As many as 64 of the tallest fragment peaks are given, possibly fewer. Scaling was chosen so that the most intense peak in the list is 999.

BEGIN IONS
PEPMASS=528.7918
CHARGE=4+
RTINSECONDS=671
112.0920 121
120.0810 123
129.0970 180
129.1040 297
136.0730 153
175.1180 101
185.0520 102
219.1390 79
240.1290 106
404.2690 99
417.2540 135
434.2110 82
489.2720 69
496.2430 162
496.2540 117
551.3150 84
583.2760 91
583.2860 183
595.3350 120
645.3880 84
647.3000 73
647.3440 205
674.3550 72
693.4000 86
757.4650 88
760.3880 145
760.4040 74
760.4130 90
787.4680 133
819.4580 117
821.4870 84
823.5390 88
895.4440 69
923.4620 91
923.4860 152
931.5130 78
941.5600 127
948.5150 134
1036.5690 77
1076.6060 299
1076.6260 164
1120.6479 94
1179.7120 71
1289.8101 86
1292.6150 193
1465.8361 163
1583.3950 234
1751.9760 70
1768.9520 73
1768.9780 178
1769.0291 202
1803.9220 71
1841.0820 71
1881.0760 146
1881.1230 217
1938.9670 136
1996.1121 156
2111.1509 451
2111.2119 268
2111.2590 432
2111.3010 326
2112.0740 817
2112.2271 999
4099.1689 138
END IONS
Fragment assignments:
  120.0810 Imm-F
  136.0730 Imm-Y
  175.1180 y(1)
  417.2540 int(IFR)
  489.2720 y(11)^3
  595.3350 y(9)^2
  647.3000 b(5)
  647.3440 b(10)^2
  674.3550 y(5)-NH3
  760.4040 b(6)
  819.4580 y(6)
  923.4620 b(7)
  931.5130 y(7)-NH3
  941.5600 y(14)^2
  948.5150 y(7)
  1036.5690 b(8)
  1076.6060 y(8)
  1465.8361 y(11)
  1751.9760 y(13)-NH3
  1768.9780 y(13)
Suggested sequence: DDIFRIYIKEKKECRR
Confidence: 99%
Mods: none
Chemical formula: C93H154N28O26S
Calculated mass: 2111.1310 Da
Error: +3.4 ppm
Intensity explained: 23%
Bond coverage: 9 of 15
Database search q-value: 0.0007
From protein: Sequestosome-1 (SQSTM1, Q13501)
Position in protein: 92-107
Protein's organism: Homo sapiens
Measured neutral mass: 2111.138 Da

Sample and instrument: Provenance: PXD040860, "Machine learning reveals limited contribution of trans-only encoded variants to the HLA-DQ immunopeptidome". The sample is from Homo sapiens. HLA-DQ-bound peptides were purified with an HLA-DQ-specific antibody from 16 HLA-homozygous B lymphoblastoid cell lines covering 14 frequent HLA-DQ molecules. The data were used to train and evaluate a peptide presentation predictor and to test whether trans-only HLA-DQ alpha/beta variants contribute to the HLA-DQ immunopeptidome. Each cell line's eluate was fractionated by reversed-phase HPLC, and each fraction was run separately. Sample conditions: run type: fraction series; strain: IHW09060; material: HLA-homozygous B lymphoblastoid cells; medium: RPMI with 15% fetal bovine serum and sodium pyruvate; extract: HLA-DQ-bound peptides (SPVL3 antibody affinity eluate); fraction: RP-HPLC fraction 21. The workflow contained no protease digestion step. MS/MS acquired on TripleTOF 5600.